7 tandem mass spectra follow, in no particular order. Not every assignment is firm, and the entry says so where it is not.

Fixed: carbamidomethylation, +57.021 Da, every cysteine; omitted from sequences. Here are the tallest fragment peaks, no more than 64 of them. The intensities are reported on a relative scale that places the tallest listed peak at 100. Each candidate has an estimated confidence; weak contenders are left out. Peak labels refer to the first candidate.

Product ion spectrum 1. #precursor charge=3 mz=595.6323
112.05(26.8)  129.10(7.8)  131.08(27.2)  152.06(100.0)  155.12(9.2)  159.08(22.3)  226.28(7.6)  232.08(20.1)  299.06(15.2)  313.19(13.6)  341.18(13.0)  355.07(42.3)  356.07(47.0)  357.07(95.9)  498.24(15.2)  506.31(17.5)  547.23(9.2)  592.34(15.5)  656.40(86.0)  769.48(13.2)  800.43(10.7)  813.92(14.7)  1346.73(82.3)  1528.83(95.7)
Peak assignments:
656.40 → y6
769.48 → y7
506.31 → y9++
592.34 → y11++
1346.73 → y12
813.92 → y14++
159.08 → b2
129.10 → y1-H2O
1528.83 → y14-H3PO4
800.43 → y15-H3PO4++
341.18 → b4-H3PO4
131.08 → a2
Suggested sequence: SAS[Phospho]IYGDNKLPLEGLK, 75%; or SASIY[Phospho]GDNKLPLEGLK, 10%

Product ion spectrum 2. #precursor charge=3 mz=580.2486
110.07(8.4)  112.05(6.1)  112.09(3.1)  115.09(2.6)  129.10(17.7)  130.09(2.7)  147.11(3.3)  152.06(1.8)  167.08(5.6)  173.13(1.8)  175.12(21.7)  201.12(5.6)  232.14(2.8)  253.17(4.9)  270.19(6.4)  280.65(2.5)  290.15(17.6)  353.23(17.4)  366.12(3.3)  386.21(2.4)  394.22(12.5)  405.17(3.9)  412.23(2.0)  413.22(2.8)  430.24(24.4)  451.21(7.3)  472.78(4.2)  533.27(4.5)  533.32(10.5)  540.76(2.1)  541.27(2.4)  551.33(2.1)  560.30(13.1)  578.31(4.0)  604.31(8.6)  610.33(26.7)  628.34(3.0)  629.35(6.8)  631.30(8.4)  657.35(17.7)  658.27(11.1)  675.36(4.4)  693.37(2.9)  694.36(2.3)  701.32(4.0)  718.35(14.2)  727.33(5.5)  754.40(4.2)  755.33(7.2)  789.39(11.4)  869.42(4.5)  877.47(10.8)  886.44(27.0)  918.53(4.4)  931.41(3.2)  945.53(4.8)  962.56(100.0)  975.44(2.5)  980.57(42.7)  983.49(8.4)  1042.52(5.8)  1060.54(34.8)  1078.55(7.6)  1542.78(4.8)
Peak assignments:
175.12 → y1
290.15 → y2
405.17 → y3
533.27 → y4
604.31 → y5
718.35 → y6
789.39 → y7
886.44 → y8
983.49 → y9
701.32 → y6-NH3
869.42 → y8-NH3
394.22 → b4-H3PO4
658.27 → b6-H3PO4
755.33 → b7-H3PO4
112.09 → Imm-R-NH3
Suggested sequence: GPRT[Phospho]PS[Phospho]PPANAKDDR, 99%
Mods: phosphorylation on T4 and phosphorylation on S6; Precursor mass error: +0.2 ppm; Bonds covered: 9 of 14; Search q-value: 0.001

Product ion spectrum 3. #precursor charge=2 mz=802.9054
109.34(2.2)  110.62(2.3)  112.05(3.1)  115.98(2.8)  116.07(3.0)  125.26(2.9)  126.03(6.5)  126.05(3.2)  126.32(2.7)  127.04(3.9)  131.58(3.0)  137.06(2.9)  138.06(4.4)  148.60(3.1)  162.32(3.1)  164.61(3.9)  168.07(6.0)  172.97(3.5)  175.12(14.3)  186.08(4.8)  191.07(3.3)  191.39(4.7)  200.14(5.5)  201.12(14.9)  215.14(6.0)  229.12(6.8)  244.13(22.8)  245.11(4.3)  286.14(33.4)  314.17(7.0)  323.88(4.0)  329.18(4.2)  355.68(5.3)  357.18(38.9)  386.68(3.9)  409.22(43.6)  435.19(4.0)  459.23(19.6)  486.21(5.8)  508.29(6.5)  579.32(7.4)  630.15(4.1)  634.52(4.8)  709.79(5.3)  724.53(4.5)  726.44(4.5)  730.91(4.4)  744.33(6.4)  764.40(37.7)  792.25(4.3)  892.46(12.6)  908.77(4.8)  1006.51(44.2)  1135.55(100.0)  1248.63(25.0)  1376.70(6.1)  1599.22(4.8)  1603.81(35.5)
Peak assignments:
175.12 → y1
409.22 → y3
508.29 → y4
579.32 → y5
764.40 → y7
892.46 → y8
1006.51 → y9
1135.55 → y10
1248.63 → y11
1376.70 → y13
229.12 → b2
286.14 → b3
357.18 → b4
201.12 → a2
329.18 → a4
314.17 → internal AIE
Suggested sequence: DIGAIENQGQAVSFR, 99%
Mods: none; Precursor mass error: +0.5 ppm; Bonds covered: 11 of 14; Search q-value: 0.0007

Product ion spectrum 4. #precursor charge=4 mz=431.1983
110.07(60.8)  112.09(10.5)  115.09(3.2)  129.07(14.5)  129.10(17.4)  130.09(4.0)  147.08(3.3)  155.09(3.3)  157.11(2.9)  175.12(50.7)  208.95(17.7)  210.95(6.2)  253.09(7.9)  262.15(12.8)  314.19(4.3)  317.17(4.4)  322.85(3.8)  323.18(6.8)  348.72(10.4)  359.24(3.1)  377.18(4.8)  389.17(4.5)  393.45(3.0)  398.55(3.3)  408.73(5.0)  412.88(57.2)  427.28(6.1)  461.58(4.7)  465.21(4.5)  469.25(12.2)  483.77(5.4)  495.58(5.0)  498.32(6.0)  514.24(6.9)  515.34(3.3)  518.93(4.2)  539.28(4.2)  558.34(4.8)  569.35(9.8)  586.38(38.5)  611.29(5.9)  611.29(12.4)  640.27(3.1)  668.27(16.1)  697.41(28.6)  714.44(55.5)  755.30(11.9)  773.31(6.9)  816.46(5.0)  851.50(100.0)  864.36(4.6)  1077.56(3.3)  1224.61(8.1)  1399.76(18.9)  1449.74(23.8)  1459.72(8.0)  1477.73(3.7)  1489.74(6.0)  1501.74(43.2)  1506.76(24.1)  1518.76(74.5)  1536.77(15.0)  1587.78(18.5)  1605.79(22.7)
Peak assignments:
175.12 → y1
515.34 → y4
586.38 → y5
714.44 → y6
851.50 → y7
483.77 → y8++
322.85 → y8+++
1224.61 → y10
157.11 → y1-H2O
314.19 → y2-NH3
427.28 → y3-NH3
498.32 → y4-NH3
569.35 → y5-NH3
697.41 → y6-NH3
1077.56 → y9-H2O
539.28 → y9-H2O++
1449.74 → y12-H3PO4
1536.77 → y13-H3PO4
773.31 → b7-H3PO4
147.08 → a2
253.09 → internal DH
110.07 → Imm-H
112.09 → Imm-R-NH3
Suggested sequence: SSS[Phospho]REEDHQAAIRR, 45%; or SS[Phospho]SREEDHQAAIRR, 25%; or S[Phospho]SSREEDHQAAIRR, 25%

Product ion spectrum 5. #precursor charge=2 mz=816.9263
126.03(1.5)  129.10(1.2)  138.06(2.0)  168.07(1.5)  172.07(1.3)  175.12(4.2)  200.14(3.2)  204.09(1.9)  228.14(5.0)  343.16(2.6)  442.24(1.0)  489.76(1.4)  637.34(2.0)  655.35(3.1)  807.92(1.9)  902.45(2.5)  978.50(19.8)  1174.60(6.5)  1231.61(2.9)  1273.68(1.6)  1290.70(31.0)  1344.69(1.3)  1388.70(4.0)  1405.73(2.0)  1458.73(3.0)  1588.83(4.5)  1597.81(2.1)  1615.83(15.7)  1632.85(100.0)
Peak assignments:
175.12 → y1
978.50 → y8
489.76 → y8++
1290.70 → y11
1405.73 → y12
228.14 → b2
343.16 → b3
655.35 → b6
1231.61 → b11
1344.69 → b12
1458.73 → b13
1174.60 → y10-NH3
1273.68 → y11-NH3
1388.70 → y12-NH3
200.14 → a2
807.92 → precursor-H2O++
1632.85 → precursor
Suggested sequence: NLDVGRPTYTNLNR, 90%
Mods: none; Precursor mass error: +0.0 ppm; Bonds covered: 6 of 13; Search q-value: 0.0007

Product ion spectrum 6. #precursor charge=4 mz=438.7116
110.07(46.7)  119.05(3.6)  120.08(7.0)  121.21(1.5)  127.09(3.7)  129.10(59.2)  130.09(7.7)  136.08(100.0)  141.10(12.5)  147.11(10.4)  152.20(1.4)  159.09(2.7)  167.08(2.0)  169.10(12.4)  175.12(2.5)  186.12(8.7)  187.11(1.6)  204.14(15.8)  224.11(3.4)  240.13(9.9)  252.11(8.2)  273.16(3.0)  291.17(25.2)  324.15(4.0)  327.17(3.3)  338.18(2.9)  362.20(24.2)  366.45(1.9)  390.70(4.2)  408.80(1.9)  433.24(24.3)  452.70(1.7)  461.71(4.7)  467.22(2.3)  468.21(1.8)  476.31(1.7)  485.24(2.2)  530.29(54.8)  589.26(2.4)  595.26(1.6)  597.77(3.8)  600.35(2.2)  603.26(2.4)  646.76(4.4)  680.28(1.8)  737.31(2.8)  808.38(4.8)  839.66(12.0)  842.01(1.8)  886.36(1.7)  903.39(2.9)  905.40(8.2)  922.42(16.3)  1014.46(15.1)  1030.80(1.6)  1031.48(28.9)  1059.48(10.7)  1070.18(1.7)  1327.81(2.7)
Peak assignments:
147.11 → y1
204.14 → y2
291.17 → y3
362.20 → y4
433.24 → y5
530.29 → y6
186.12 → b2
485.24 → b5
808.38 → b7
922.42 → b8
461.71 → b8++
1059.48 → b9
129.10 → y1-H2O
130.09 → y1-NH3
187.11 → y2-NH3
273.16 → y3-H2O
338.18 → y7-H2O++
169.10 → b2-NH3
467.22 → b5-H2O
468.21 → b5-NH3
905.40 → b8-NH3
452.70 → b8-H2O++
603.26 → b10-NH3++
1031.48 → a9
224.11 → internal HN-CO
240.13 → internal PAA
252.11 → internal HN
324.15 → internal WH
327.17 → internal PAAS
737.31 → internal PSDWHN
110.07 → Imm-H
136.08 → Imm-Y
159.09 → Imm-W
Suggested sequence: KGPSDWHNHYPAASGK, 99%
Mods: none; Precursor mass error: -0.2 ppm; Bonds covered: 11 of 15; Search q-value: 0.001

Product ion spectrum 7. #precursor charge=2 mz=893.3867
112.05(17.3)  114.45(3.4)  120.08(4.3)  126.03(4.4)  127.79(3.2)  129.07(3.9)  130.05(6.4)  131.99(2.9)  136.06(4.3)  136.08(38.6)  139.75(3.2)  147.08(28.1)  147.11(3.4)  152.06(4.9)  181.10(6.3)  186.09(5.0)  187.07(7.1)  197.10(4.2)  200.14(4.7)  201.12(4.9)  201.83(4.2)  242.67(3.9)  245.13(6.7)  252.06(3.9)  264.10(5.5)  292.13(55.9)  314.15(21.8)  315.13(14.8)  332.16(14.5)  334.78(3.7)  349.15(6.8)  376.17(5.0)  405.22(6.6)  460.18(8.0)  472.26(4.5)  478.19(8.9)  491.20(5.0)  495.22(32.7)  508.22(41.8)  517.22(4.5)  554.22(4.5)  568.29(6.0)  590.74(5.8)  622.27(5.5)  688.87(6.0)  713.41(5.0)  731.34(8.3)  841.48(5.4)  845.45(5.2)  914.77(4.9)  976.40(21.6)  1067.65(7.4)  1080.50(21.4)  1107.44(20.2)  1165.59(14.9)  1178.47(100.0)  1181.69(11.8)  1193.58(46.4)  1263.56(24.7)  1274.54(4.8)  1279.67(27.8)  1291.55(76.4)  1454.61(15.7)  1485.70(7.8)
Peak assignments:
147.08 → y1
332.16 → y3
495.22 → y4
976.40 → b7
1107.44 → b8
554.22 → b8++
1178.47 → b9
1291.55 → b10
1454.61 → b11
129.07 → y1-H2O
130.05 → y1-NH3
186.09 → y2-H2O
187.07 → y2-NH3
314.15 → y3-H2O
315.13 → y3-NH3
478.19 → y4-NH3
568.29 → b5-H3PO4
731.34 → b6-H3PO4
1080.50 → b9-H3PO4
1193.58 → b10-H3PO4
1274.54 → b10-NH3
200.14 → a2
1263.56 → a10
292.13 → internal YQ
349.15 → internal YQG
405.22 → internal IYQ
120.08 → Imm-F
136.08 → Imm-Y
Suggested sequence: NLRDS[Phospho]YFMAIYQGQ, 99%
Mods: phosphorylation on S5; Precursor mass error: -0.3 ppm; Bonds covered: 6 of 13; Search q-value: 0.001

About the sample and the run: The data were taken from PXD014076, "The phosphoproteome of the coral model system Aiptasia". The biological material was derived from Exaiptasia diaphana. Phosphoproteomics of the sea anemone Aiptasia comparing aposymbiotic (symbiont-free) and symbiotic anemones. The digesting enzyme was trypsin. Where isotope peaks gave a fragment's charge, it was converted to its singly charged m/z.